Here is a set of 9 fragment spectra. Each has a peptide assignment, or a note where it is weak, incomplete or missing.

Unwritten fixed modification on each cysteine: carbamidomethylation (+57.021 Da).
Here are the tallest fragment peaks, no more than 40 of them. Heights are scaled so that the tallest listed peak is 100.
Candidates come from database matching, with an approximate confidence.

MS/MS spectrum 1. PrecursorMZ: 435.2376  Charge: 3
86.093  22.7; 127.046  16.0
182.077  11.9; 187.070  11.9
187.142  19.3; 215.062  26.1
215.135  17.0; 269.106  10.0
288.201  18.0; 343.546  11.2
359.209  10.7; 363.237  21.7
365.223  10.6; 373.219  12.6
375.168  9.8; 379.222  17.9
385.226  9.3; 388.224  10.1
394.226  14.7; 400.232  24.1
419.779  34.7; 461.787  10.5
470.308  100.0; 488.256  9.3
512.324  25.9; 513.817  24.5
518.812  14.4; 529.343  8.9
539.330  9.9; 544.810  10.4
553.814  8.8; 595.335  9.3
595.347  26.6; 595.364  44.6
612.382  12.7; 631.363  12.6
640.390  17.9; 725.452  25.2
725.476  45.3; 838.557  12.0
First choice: no confident match

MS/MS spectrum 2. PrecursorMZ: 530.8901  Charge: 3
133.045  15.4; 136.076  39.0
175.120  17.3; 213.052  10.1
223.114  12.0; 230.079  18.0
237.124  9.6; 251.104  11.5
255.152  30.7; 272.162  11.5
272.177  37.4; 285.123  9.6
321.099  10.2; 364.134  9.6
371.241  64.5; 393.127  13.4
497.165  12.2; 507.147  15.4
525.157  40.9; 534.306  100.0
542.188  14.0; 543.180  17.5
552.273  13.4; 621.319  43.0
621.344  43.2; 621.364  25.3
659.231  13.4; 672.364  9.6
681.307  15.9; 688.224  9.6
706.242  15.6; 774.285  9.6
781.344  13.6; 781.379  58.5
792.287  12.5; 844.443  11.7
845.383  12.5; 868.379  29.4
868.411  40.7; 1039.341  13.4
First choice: no peptide assigned

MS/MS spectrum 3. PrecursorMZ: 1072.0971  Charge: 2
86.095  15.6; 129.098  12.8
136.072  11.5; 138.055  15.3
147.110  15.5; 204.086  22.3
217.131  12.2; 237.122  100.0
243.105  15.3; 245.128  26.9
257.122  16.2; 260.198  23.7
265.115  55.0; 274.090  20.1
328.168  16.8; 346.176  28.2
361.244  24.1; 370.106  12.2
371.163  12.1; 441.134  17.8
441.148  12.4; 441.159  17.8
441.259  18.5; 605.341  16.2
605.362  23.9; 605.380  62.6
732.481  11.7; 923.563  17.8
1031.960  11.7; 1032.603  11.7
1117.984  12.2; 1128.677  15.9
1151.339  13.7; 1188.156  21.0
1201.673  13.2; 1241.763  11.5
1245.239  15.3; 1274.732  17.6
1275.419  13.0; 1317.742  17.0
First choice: unknown

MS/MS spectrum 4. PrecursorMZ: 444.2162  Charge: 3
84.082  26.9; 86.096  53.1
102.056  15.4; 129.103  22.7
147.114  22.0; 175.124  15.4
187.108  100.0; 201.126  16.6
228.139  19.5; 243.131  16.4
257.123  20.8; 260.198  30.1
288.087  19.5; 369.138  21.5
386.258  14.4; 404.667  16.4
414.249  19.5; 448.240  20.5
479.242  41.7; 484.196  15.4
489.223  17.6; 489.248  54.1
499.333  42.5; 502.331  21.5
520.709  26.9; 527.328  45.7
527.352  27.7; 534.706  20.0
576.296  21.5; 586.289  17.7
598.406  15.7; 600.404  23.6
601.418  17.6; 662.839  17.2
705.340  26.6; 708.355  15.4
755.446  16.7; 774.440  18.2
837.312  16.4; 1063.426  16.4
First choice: LSGDVLCPCPGR (80%) or another sequence or form (20%)
Ions assigned:
84.082  26.9 unknown; 86.096  53.1 L/I immonium
102.056  15.4 unknown; 129.103  22.7 unknown
147.114  22.0 unknown; 175.124  15.4 y1
187.108  100.0 unknown; 201.126  16.6 b2
228.139  19.5 unknown; 243.131  16.4 unknown
257.123  20.8 unknown; 260.198  30.1 unknown
288.087  19.5 unknown; 369.138  21.5 unknown
386.258  14.4 unknown; 404.667  16.4 unknown
414.249  19.5 unknown; 448.240  20.5 unknown
479.242  41.7 unknown; 484.196  15.4 unknown
489.223  17.6 y4; 489.248  54.1 unknown
499.333  42.5 unknown; 502.331  21.5 unknown
520.709  26.9 unknown; 527.328  45.7 unknown
527.352  27.7 unknown; 534.706  20.0 unknown
576.296  21.5 unknown; 586.289  17.7 y5
598.406  15.7 unknown; 600.404  23.6 unknown
601.418  17.6 unknown; 662.839  17.2 unknown
705.340  26.6 unknown; 708.355  15.4 unknown
755.446  16.7 unknown; 774.440  18.2 unknown
837.312  16.4 unknown; 1063.426  16.4 unknown

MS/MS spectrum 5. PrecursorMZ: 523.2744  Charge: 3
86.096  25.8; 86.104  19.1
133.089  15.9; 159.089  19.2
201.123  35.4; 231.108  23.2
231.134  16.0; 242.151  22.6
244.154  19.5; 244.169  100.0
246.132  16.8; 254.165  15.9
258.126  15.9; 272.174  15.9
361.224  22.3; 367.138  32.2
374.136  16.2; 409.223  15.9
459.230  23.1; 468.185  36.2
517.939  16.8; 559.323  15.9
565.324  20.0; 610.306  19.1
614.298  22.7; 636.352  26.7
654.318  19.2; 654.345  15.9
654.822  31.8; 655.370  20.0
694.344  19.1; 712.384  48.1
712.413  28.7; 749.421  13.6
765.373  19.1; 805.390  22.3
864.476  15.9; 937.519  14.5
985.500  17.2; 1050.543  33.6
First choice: no confident match

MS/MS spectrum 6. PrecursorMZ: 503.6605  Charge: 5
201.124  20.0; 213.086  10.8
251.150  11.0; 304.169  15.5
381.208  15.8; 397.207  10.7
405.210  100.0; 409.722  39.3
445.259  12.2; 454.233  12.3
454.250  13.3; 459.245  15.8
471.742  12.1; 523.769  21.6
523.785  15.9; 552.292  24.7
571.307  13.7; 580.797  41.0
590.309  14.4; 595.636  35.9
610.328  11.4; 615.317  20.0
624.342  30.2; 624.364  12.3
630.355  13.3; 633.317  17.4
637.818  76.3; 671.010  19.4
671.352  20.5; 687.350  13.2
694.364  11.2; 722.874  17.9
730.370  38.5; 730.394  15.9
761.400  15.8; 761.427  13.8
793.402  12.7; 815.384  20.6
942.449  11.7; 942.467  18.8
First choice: no peptide assigned

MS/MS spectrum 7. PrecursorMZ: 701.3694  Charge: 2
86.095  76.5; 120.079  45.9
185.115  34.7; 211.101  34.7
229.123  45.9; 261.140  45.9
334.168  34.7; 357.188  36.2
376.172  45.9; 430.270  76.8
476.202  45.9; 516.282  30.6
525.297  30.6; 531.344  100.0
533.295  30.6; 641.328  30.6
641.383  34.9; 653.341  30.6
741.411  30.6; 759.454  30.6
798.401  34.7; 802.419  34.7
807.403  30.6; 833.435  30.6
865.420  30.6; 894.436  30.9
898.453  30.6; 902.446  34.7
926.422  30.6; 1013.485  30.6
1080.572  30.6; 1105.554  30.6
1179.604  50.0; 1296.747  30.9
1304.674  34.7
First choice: no peptide assigned

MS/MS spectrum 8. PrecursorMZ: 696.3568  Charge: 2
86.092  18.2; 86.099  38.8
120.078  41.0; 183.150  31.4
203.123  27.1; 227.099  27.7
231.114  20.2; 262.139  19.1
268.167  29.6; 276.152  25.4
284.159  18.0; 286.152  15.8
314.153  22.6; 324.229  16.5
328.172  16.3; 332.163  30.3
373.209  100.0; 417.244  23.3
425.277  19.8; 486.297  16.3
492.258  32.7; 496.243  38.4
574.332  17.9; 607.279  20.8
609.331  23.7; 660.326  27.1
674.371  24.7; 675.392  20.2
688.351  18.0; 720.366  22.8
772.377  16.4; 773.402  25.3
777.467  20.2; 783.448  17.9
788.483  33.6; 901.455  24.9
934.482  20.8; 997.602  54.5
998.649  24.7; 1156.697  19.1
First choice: unknown

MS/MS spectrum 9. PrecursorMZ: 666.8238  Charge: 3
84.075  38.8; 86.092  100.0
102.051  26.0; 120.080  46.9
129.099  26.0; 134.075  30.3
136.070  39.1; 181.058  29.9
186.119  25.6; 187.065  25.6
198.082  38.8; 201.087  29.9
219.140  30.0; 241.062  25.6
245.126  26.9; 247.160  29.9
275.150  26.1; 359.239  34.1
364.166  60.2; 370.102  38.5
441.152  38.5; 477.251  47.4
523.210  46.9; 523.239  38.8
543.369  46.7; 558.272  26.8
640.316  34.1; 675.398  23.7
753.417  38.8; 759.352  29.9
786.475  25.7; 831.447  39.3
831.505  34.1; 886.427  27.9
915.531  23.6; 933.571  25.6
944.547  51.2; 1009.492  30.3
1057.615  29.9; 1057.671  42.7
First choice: unidentified

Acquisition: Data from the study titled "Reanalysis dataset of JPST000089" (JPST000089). The specimen is from Homo sapiens. Peptides were identified with three search engines combined by a search-engine-independent score at 1% false discovery rate. Runs appear to be repeated analyses of one cell line without experimental groups. Proteins were proteolysed with trypsin. Acquisition instrument: TripleTOF 5600.